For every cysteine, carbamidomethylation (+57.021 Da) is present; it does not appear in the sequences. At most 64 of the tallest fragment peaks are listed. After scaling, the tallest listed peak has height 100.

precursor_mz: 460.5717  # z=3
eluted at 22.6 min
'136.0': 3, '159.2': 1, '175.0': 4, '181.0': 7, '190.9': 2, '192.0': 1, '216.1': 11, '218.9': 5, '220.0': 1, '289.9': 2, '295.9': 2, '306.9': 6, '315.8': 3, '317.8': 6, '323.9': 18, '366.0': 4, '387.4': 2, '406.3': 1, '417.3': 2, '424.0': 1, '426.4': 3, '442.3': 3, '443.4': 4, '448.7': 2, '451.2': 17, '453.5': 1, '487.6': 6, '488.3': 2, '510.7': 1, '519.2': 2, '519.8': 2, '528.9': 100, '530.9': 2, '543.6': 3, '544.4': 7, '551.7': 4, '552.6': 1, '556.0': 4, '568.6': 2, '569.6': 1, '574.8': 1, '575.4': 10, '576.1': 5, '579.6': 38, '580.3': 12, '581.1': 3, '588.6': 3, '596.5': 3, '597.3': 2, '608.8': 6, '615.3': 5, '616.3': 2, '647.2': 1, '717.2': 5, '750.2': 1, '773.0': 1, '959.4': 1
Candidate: YCPSIEDKIVR (confidence 0.99)
Modifications: only the fixed ones
Elemental formula: C60H98N16O19S
Calculated mass: 1378.6915 Da
Error: +1.3 ppm
Matched intensity: 38%
Cleavages seen: 4 of 10
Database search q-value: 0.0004
Protein: tRNA uridine 5-carboxymethylaminomethyl modification enzyme MnmG (mnmG, A0A2T5IIG2)
Precursor neutral mass: 1378.693 Da
Order not fixed by the main ion series: P3-E6, D7-V10
Ions assigned:
m/z 175.0: y1
m/z 315.8: y5^2+
m/z 323.9: b2
m/z 488.3: b8-H2O^2+
m/z 528.9: y9^2+
m/z 608.8: y10^2+

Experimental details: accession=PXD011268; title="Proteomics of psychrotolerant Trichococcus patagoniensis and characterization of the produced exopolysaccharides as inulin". The sample analysed here came from Trichococcus patagoniensis. Conditions of this sample: strain: DSM 18806T; material: cells; treatment: growth at 0 °C; extract: French press lysate, in-gel tryptic digest; fraction: gel slice b. Protease: trypsin. The instrument in this experiment was LTQ Orbitrap; ions were fragmented by CID. Expect fragment mass errors of up to 0.5 m/z.